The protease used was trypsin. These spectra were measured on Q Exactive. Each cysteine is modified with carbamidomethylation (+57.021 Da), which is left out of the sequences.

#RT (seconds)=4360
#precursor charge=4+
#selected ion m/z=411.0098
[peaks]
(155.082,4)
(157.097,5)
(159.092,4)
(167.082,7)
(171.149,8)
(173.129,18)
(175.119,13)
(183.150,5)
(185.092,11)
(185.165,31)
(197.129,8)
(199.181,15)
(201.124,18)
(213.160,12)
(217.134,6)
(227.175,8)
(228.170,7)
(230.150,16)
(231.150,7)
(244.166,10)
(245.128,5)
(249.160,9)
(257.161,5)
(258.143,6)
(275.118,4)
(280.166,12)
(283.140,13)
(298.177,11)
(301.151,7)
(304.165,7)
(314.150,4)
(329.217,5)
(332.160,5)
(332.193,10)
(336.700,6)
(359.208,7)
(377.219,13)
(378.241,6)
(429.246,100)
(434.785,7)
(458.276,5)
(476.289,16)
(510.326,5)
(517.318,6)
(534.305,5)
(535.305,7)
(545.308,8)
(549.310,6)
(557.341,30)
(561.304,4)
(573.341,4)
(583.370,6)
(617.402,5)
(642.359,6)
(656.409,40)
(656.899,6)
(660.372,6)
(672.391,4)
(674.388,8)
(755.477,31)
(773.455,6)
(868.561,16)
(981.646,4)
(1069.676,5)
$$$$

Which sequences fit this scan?
VSKFPTILVVKPGQK, probability 99%

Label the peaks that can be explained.
ion	m/z
y3+	332.193
y4+	429.246
y5+	557.341
y6+	656.409
y7+	755.477
y7++	378.241
y8+	868.561
y8++	434.785
y9+	981.646
b5++	280.166
b6+	660.372
b7+	773.455
y2-H2O+	257.161
y2-NH3+	258.143
b3-NH3+	298.177
b6-H2O+	642.359
PG internal	155.082
LV-CO internal	185.165
IL-CO internal	199.181
LV internal	213.160
FP-CO internal	217.134
IL internal	227.175
VK internal	228.170
FP internal	245.128
PGQ internal	283.140

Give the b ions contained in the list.
b5, b6 and b7.

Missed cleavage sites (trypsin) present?
The number of missed sites is 1: after K3.

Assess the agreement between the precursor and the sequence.
The m/z calculates to 411.0079, so the error is +4.6 ppm.